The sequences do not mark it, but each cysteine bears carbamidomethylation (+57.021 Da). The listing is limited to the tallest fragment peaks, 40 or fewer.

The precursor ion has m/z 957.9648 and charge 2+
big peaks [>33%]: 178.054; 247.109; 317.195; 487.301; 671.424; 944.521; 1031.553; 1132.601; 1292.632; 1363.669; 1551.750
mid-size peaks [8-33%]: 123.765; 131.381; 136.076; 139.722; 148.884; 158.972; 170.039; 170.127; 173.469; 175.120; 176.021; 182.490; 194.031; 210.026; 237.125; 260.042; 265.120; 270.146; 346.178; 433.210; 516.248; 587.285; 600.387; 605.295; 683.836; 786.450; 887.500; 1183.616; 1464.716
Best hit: YTVSTACTSGTDAIGIAAR
Confidence in the match: 99%
Chemical formula: C79H131N23O30S
Mass error: -0.1 ppm
Measured neutral mass: 1913.915 Da
Residues whose order the peaks leave open: Y1-T2, G15-I16
Peaks accounted for: y13 (1292.632), y12 (1132.601), y11 (1031.553), y14 (1363.669), y10 (944.521), y5 (487.301), y16 (1551.750), b2-H2O (247.109), y3 (317.195), y7 (671.424), y15 (1464.716), b3-H2O (346.178), b2 (265.120), y8 (786.450), y9 (887.500), a2 (237.125), y6 (600.387), y1 (175.120), imm(Y) (136.076), b6-H2O (605.295), b4-H2O (433.210)

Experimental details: Origin (species): Candidatus Kuenenia stuttgartensis. Experimental condition: run type: fraction series; strain: CSTR1; material: cell extract; extract: size exclusion fraction F18 (0.5 mL); fraction: F18. Protease used: trypsin. Mass spectrometer: Orbitrap Fusion. Fragmentation method: HCD.